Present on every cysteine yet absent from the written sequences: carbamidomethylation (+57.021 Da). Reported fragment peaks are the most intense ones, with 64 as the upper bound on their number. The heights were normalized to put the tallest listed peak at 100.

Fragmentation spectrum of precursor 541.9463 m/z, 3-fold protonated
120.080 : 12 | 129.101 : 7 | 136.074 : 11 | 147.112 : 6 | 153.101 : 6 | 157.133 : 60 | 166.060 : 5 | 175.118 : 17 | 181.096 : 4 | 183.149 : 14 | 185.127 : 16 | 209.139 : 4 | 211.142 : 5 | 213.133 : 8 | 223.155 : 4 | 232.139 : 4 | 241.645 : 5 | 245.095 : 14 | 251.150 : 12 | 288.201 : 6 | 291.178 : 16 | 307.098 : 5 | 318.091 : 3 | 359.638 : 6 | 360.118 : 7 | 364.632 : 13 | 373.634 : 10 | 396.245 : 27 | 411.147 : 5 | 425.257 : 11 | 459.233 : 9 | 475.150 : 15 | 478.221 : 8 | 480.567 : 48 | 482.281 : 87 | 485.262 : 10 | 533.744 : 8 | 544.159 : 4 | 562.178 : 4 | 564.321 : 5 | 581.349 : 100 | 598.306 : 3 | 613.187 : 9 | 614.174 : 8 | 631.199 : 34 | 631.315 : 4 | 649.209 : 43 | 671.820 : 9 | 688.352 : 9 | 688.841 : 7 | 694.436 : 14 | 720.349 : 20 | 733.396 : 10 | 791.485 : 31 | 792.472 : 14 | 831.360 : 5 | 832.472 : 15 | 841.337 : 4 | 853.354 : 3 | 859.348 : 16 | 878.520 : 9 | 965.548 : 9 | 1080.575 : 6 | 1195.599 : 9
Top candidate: ALPM[Oxidation]DDSSPIVGHIR
Confidence in the match: 90%
Modifications: oxidation on M4; Calculated monoisotopic mass: 1622.8086 Da; Share of listed intensity explained: 71%; Bond coverage: 13 of 14; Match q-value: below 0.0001; Protein: Coatomer subunit beta (copb-1, Q9TYL9); Protein positions: 923-937; Organism: Caenorhabditis elegans; Order taken from the database: A1-L2
Labelled peaks:
120.080 : 12 <?> | 129.101 : 7 <?> | 136.074 : 11 <?> | 147.112 : 6 <?> | 153.101 : 6 <?> | 157.133 : 60 <a(2)> | 166.060 : 5 <?> | 175.118 : 17 <y(1)> | 181.096 : 4 <?> | 183.149 : 14 <int(LP-CO)> | 185.127 : 16 <b(2)> | 209.139 : 4 <?> | 211.142 : 5 <int(LP)> | 213.133 : 8 <y(3)^2> | 223.155 : 4 <int(HI-CO)> | 232.139 : 4 <?> | 241.645 : 5 <y(4)^2> | 245.095 : 14 <int(PM[Oxidation])> | 251.150 : 12 <int(HI)> | 288.201 : 6 <y(2)> | 291.178 : 16 <y(5)^2> | 307.098 : 5 <?> | 318.091 : 3 <int(DDS)> | 359.638 : 6 <?> | 360.118 : 7 <int(PM[Oxidation]D)> | 364.632 : 13 <?> | 373.634 : 10 <?> | 396.245 : 27 <y(7)^2> | 411.147 : 5 <?> | 425.257 : 11 <y(3)> | 459.233 : 9 <?> | 475.150 : 15 <int(PM[Oxidation]DD)> | 478.221 : 8 <?> | 480.567 : 48 <y(13)^3> | 482.281 : 87 <y(4)> | 485.262 : 10 <?> | 533.744 : 8 <?> | 544.159 : 4 <?> | 562.178 : 4 <int(PM[Oxidation]DDS)> | 564.321 : 5 <y(5)-NH3> | 581.349 : 100 <y(5)> | 598.306 : 3 <y(11)^2> | 613.187 : 9 <?> | 614.174 : 8 <?> | 631.199 : 34 <?> | 631.315 : 4 <?> | 649.209 : 43 <int(PM[Oxidation]DDSS)> | 671.820 : 9 <y(12)^2> | 688.352 : 9 <y(13)-CH4SO^2> | 688.841 : 7 <?> | 694.436 : 14 <y(6)> | 720.349 : 20 <y(13)^2> | 733.396 : 10 <?> | 791.485 : 31 <y(7)> | 792.472 : 14 <?> | 831.360 : 5 <?> | 832.472 : 15 <?> | 841.337 : 4 <?> | 853.354 : 3 <?> | 859.348 : 16 <?> | 878.520 : 9 <y(8)> | 965.548 : 9 <y(9)> | 1080.575 : 6 <y(10)> | 1195.599 : 9 <y(11)>

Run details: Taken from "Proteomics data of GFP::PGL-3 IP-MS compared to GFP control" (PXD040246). Sample species: Caenorhabditis elegans. Recorded for this sample: material: embryos; treatment: heat stress (26 °C); extract: GFP-Trap immunoprecipitation. Digested with trypsin. Acquired on Orbitrap Exploris 480 with HCD.